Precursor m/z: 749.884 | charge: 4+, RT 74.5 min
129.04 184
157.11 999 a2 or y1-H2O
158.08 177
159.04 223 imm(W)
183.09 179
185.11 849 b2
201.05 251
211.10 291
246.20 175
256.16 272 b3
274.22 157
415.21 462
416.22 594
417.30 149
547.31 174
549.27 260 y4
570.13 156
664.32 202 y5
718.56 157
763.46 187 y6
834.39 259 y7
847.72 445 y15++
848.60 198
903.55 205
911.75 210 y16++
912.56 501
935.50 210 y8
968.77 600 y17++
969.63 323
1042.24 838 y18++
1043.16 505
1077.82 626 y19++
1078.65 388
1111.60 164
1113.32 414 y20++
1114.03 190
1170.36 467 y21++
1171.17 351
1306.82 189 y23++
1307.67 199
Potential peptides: {"ALAESWNAAFLESTAKENQTAVDVFKR": "99%"}
Molecular formula: C133H206N36O43 | Monoisotopic mass: 2995.5039 Da | Intensity explained: 54% | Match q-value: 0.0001 | Species: Xenopus laevis | Neutral mass: 2995.507 Da | Residues the ladder does not order: A1-L2, S5-W6, S13-Q19, V24-R27

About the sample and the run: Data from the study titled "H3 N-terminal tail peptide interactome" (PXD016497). The sample is from Xenopus laevis. Sample details: material: egg extract; extract: biotinylated H3.3 N-terminal tail peptide pull-down, streptavidin beads. Digested with trypsin. Acquisition: HCD on Orbitrap Fusion. Fragment m/z values are accurate only to about 0.5.